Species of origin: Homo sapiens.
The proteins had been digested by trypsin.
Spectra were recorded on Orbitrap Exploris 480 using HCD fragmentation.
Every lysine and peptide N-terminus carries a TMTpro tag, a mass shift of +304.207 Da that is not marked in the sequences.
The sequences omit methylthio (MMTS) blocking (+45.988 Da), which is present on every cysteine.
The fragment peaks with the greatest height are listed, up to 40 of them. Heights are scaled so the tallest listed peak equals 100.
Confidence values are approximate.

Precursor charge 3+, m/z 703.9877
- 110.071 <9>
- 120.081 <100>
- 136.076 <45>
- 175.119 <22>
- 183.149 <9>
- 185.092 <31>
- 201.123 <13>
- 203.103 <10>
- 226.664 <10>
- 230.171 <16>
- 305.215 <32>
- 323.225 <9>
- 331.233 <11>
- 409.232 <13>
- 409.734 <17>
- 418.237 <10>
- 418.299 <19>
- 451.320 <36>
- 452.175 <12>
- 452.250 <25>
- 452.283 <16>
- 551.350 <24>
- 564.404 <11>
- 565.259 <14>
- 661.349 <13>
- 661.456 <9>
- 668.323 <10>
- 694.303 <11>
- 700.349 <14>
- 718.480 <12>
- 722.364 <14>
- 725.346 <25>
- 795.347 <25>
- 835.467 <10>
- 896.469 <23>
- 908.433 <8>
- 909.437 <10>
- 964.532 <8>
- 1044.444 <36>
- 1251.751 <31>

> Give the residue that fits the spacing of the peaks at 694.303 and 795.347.
Between the peaks lies a gap of 101.044, matching threonine (T), for which the residue mass is 101.048.

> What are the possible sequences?
M[+15.9949]TN[+0.9840]GFSGADLTEICQR
Chance of being right: 0.95

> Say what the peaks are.
120.081 [imm(F)], 175.119 [y1], 305.215 [tag ion], 452.175 [y3], 452.250 [b1], 565.259 [y4], 661.349 [b4-CH4SO], 668.323 [b3], 694.303 [y5], 725.346 [b4], 795.347 [y6], 908.433 [y7], 909.437 [y7 isotope]

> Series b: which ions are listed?
b1, b3 and b4.

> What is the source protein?
Transitional endoplasmic reticulum ATPase (VCP, P55072), residues 678 to 693.

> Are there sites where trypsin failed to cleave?
Missed cleavages: none.